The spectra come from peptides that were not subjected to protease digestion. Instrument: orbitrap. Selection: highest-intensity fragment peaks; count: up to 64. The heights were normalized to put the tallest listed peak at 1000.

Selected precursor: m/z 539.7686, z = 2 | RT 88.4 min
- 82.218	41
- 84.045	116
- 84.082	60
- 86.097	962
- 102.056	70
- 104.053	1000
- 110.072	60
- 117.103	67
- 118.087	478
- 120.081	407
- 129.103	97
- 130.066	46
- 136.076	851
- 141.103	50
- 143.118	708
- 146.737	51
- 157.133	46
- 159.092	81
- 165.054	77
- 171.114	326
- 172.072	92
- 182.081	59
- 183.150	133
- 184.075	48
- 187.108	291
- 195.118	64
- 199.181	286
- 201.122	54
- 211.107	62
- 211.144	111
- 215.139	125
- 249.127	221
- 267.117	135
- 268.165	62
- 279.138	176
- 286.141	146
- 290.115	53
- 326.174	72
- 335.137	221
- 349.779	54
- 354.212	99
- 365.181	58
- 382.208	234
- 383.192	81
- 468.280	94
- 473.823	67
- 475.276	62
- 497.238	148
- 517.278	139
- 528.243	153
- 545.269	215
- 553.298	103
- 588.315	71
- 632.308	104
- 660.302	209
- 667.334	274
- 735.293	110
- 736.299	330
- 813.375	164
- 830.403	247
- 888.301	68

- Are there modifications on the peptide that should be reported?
  Nope.

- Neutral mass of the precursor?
  1077.523 Da [(m/z − 1.00728) × 2].

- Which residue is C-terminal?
  V, valine.

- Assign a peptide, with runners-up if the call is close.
  * AVDPLGNYMV (almost certain)

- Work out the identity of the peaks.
  86.10 immonium L/I
104.05 immonium M
118.09 y1
136.08 immonium Y
143.12 a2
171.11 b2
172.07 int GN
183.15 int PL-CO
211.14 int PL
249.13 y2
268.17 int PLG
286.14 b3
326.17 int DPL
335.14 int GNY
365.18 b4-H2O
382.21 int PLGN
383.19 b4
545.27 int PLGNY
553.30 b6
667.33 b7
813.38 b8-NH3
830.40 b8

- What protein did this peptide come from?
  Sperm-associated antigen 5 (SPAG5, Q96R06), residues 118 to 127.

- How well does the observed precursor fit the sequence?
  Theoretical m/z 539.7655; mass error +5.7 ppm.